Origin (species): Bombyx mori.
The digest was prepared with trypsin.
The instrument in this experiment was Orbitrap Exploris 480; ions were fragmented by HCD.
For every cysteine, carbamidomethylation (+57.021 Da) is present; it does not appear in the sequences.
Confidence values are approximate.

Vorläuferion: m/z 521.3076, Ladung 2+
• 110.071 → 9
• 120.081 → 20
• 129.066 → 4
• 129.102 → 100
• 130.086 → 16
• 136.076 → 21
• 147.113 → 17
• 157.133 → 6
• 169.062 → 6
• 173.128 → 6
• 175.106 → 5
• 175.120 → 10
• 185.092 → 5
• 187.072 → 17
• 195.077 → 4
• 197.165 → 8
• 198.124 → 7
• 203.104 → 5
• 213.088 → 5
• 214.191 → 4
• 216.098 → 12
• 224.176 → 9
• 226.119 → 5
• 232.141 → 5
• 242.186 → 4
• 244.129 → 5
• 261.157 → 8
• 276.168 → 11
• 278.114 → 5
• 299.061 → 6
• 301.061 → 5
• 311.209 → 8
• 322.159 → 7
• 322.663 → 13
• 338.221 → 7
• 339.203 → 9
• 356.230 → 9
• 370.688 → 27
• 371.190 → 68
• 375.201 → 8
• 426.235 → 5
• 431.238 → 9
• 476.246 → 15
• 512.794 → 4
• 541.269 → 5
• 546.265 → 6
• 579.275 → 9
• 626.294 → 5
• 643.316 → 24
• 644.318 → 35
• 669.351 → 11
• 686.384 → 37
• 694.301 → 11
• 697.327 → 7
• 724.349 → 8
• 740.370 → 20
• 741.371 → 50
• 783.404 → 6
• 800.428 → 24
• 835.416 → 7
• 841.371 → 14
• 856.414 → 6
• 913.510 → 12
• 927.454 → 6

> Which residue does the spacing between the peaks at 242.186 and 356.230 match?
For a gap of 114.044, the match is asparagine (N), with residue mass 114.043.

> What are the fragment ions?
129.102	y1-H2O
130.086	y1-NH3
147.113	y1
214.191	a2
224.176	b2-H2O
242.186	b2
244.129	y2-NH3
261.157	y2
338.221	b3-H2O
339.203	b3-NH3
356.230	b3
375.201	y3
426.235	NPLT internal
476.246	y4
512.794	p-NH3(2+)
669.351	y6-NH3
686.384	y6
783.404	y7-NH3
800.428	y7
913.510	y8

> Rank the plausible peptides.
KLNPLTNNK (prob. 0.99)
Likely co-fragmented peptide: EGIPPDQQR [z=2] - y1 175.120, b2 187.072, y3 431.238, y4 546.265, y5 643.316, y6 740.370